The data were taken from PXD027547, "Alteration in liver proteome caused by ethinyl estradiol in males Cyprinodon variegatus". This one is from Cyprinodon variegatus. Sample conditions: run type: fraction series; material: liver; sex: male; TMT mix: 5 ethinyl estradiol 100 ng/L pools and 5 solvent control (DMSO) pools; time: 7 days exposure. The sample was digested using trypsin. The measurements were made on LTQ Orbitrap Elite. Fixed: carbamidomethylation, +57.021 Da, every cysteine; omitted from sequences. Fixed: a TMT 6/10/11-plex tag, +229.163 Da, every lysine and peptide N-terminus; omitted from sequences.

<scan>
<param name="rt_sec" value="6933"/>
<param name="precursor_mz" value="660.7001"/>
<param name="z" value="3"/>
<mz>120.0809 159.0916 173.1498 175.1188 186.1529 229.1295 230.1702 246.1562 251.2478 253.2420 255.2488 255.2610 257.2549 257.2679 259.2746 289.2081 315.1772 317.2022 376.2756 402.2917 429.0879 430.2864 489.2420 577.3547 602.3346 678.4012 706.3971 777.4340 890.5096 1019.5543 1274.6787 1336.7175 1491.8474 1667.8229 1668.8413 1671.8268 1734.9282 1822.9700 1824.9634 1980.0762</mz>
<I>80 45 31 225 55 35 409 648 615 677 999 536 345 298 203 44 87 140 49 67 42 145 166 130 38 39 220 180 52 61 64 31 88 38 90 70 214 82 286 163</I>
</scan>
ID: SLFEAIEKDQDAR, very strong
PTMs: only the fixed ones; Elemental formula: C81[13C]8H144N20[15N]2O28; Calculated monoisotopic mass: 1979.0730 Da; Precursor error: +2.8 ppm; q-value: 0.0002; Residues whose order the peaks leave open: I6-E7, K8-D9, Q10-D11
Fragment assignments: 246.1562 is y2, 230.1702 is tag ion, 175.1188 is y1, 706.3971 is b4, 1734.9282 is b11, 777.4340 is b5, 489.2420 is y4, 1980.0762 is p, 430.2864 is b2, 317.2022 is b1, 577.3547 is b3, 1491.8474 is b9, 120.0809 is imm. F, 402.2917 is a2, 1274.6787 is y9, 1019.5543 is b7, 289.2081 is a1, 678.4012 is a4, 602.3346 is y8 2+, 229.1295 is y2-NH3